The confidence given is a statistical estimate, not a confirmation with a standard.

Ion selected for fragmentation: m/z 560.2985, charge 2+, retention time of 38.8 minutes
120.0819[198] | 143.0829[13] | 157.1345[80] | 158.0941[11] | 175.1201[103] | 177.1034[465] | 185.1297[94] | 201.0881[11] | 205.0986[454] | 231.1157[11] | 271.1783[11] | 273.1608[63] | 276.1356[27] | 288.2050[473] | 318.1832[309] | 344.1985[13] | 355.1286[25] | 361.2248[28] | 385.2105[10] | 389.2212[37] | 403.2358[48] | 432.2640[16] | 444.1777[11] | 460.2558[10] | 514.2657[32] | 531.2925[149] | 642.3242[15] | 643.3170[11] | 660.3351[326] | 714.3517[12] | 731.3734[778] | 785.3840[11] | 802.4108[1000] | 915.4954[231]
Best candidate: GFLAAEQDIR
Chance of being right: 99%
Monoisotopic mass: 1118.5720 Da; Precursor error: +9.3 ppm; Cleavages seen: 8 of 9; Taxon: Homo sapiens
Ion assignments: 120.0819 = immonium F; 143.0829 = internal-AA; 157.1345 = internal-LA-CO; 158.0941 = y1-NH3; 175.1201 = y1; 177.1034 = a2; 185.1297 = internal-LA; 201.0881 = internal-AE; 205.0986 = b2; 271.1783 = y2-NH3; 288.2050 = y2; 318.1832 = b3; 361.2248 = a4; 385.2105 = internal-LAAE; 389.2212 = b4; 403.2358 = y3; 432.2640 = a5; 444.1777 = internal-AEQD; 460.2558 = b5; 514.2657 = y4-NH3; 531.2925 = y4; 642.3242 = y5-H2O; 660.3351 = y5; 714.3517 = y6-NH3; 731.3734 = y6; 785.3840 = y7-NH3; 802.4108 = y7; 915.4954 = y8

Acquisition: The analysed material came from Homo sapiens. Fragmentation used: HCD.